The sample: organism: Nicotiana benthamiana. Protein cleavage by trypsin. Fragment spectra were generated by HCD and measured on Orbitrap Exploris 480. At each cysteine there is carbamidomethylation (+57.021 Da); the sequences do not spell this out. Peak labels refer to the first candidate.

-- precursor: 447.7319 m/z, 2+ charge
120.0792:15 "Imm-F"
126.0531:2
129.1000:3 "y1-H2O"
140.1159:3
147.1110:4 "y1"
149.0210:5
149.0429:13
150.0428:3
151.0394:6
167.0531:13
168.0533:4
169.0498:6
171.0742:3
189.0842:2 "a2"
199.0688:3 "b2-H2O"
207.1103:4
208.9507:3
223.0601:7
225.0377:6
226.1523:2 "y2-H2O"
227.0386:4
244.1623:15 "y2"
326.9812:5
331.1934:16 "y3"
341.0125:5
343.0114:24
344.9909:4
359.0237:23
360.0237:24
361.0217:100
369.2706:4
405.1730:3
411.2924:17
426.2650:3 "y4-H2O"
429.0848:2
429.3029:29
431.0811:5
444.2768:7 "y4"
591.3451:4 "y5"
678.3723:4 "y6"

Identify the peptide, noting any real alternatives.
ESSFLSPK
Reliability: 99%